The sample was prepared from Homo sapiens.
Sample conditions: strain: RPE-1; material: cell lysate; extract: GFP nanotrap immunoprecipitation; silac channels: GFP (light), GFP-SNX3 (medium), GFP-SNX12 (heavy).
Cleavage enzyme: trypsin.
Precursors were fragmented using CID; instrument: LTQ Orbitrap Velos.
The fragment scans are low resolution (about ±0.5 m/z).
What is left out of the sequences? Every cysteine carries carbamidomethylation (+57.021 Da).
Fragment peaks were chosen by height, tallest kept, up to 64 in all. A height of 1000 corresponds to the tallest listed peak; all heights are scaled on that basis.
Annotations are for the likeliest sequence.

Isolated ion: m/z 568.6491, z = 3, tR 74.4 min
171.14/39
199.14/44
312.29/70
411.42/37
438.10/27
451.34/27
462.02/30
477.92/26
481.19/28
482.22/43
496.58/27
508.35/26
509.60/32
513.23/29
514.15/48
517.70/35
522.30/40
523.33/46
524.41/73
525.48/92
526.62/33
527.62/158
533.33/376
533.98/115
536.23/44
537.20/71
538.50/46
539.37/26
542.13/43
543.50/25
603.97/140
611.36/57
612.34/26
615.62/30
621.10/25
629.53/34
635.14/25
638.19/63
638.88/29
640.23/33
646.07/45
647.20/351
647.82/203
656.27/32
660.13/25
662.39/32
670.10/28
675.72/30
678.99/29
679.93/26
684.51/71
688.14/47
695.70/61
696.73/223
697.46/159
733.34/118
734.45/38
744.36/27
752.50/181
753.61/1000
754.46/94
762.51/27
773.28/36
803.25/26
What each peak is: a2+ at 171.14, b2+ at 199.14, b3+ at 312.29, y4+ at 537.20, y11++ at 603.97, y12++ at 647.20, b7+ at 656.27, y13++ at 696.73, y6+ at 733.34, y6+ isotope at 734.45, y14++ at 753.61
Match: VVLVSSASDIPVQSHR[Label:13C(6)15N(4)] (0.99)
Formula: C67[13C]6H124N18[15N]4O24 | Precursor error: +0.8 ppm | Backbone bonds with an ion: 7 of 15 | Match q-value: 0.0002 | Source protein: Utrophin (UTRN, P46939) | Position in protein: 2206-2221 | Stretches of unproven order: S6-A7, S8-I10, P11-V12, Q13-R16